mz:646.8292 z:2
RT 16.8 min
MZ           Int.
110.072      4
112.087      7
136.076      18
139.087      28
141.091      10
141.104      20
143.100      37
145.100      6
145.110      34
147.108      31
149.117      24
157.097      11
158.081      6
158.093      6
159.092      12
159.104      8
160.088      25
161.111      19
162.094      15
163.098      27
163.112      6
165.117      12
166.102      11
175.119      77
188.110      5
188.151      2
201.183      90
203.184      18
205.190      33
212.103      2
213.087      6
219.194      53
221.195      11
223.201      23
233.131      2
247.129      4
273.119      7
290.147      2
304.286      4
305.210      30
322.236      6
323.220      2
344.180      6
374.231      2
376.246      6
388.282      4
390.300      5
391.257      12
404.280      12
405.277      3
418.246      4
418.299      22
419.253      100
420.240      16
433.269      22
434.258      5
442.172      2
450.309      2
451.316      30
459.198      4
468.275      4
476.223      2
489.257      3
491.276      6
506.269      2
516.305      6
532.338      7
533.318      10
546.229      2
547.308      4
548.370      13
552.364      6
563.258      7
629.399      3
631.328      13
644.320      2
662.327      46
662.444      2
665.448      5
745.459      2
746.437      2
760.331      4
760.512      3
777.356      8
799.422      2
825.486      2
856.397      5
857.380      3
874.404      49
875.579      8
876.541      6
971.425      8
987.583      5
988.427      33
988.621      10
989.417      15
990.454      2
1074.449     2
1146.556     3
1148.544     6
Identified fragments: 175.12 -> y1 +R, 290.15 -> y2 +D, 476.22 -> y3 +W, 563.26 -> y4 +S, 662.33 -> y5 +V, 777.36 -> y6 +D, 874.40 -> y7 +P, 419.25 -> b1 +(itraq8)-N, 516.31 -> b2 +P, 631.33 -> b3 +D, 158.09 -> y1-NH3, 273.12 -> y2-NH3, 459.20 -> y3-NH3, 546.23 -> y4-NH3, 644.32 -> y5-H2O, 760.33 -> y6-NH3, 856.40 -> y7-H2O, 857.38 -> y7-NH3, 799.42 -> b5-H2O, 391.26 -> a1, 112.09 -> R-NH3 immonium, 159.09 -> W immonium, 305.21 -> cleaved tag
Suggested sequence: (itraq8)-NPDVSWDR [0.99]
Mods: an iTRAQ 8-plex tag on the N-terminus; Formula: C49[13C]7H85N16[15N]O18; Monoisotopic mass: 1291.6464 Da; Precursor error: -1.9 ppm; Bond coverage: 7 of 7; From protein: Cytochrome c oxidase subunit NDUFA4 (A0A3Q1FLI6); Residues: 43-50; Species: Acanthochromis polyacanthus; Observed mass: 1291.644 Da; Order not shown by the fragments: none

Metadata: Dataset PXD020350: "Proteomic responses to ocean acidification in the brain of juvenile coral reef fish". The sample was prepared from Acanthochromis polyacanthus. The sample: material: whole brain; time: juvenile, 5 weeks old; extract: protein, tryptic peptides, SCX fractionated; mixed channels: control and elevated CO2 (short-term, long-term, inter-generational) for sensitive and tolerant parental phenotypes. enzyme=trypsin. Data acquired on Q Exactive HF.